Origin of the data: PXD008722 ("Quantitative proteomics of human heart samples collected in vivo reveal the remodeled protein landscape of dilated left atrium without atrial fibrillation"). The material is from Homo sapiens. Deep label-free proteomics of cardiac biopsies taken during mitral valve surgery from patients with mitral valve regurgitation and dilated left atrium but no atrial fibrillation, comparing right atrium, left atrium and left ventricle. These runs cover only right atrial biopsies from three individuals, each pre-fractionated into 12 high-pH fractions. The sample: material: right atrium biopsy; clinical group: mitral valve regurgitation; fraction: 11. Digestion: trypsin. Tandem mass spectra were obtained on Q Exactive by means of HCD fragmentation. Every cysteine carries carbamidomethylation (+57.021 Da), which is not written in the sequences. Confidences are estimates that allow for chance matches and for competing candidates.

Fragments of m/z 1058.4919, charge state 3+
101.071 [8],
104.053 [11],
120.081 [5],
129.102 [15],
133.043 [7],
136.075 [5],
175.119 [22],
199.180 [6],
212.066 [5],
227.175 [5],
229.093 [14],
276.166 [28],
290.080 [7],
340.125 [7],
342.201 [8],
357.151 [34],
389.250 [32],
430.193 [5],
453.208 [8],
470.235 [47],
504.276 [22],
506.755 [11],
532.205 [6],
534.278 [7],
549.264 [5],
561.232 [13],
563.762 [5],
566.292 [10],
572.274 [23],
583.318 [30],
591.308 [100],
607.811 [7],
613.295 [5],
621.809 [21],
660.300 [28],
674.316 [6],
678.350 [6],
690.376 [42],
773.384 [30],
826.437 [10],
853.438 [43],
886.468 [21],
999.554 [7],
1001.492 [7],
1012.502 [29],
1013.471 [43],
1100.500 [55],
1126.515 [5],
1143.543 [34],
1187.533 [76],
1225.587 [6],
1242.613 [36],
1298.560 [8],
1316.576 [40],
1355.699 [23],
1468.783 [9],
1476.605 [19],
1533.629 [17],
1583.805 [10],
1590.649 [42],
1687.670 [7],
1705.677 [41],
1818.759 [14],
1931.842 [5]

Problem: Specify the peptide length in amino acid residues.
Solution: 28 residues in total.

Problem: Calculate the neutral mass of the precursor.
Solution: With 1.00728 as the proton mass, (m/z − 1.00728) × 3 = 3172.454 Da.

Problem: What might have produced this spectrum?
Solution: NNQLIKDGEMVLLDGGCESSCYVSDITR (confidence 0.99)

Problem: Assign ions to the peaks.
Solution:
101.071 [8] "imm Q",
104.053 [11] "imm M",
120.081 [5] "n/a",
129.102 [15] "n/a",
133.043 [7] "imm C(cam)",
136.075 [5] "imm Y",
175.119 [22] "y1",
199.180 [6] "internal-LI-28",
212.066 [5] "b2-17",
227.175 [5] "internal-LI",
229.093 [14] "b2",
276.166 [28] "y2",
290.080 [7] "internal-CE",
340.125 [7] "b3-17",
342.201 [8] "internal-LLD",
357.151 [34] "b3",
389.250 [32] "y3",
430.193 [5] "internal-KDGE",
453.208 [8] "b4-17",
470.235 [47] "b4",
504.276 [22] "y4",
506.755 [11] "b9^2+",
532.205 [6] "n/a",
534.278 [7] "n/a",
549.264 [5] "n/a",
561.232 [13] "n/a",
563.762 [5] "b10-17^2+",
566.292 [10] "b5-17",
572.274 [23] "b10^2+",
583.318 [30] "b5",
591.308 [100] "y5",
607.811 [7] "n/a",
613.295 [5] "b11-17^2+",
621.809 [21] "b11^2+",
660.300 [28] "n/a",
674.316 [6] "n/a",
678.350 [6] "b12^2+",
690.376 [42] "y6",
773.384 [30] "n/a",
826.437 [10] "b7",
853.438 [43] "y7",
886.468 [21] "n/a",
999.554 [7] "n/a",
1001.492 [7] "n/a",
1012.502 [29] "b9",
1013.471 [43] "y8",
1100.500 [55] "y9",
1126.515 [5] "b10-17",
1143.543 [34] "b10",
1187.533 [76] "y10",
1225.587 [6] "b11-17",
1242.613 [36] "b11",
1298.560 [8] "y11-18",
1316.576 [40] "y11",
1355.699 [23] "b12",
1468.783 [9] "b13",
1476.605 [19] "y12",
1533.629 [17] "y13",
1583.805 [10] "b14",
1590.649 [42] "y14",
1687.670 [7] "y15-18",
1705.677 [41] "y15",
1818.759 [14] "y16",
1931.842 [5] "y17"

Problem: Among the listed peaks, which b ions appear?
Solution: b2, b3, b4, b5, b7, b9, b10, b11, b12, b13 and b14.

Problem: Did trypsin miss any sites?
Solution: Cleavage did not occur after K6; the total is 1.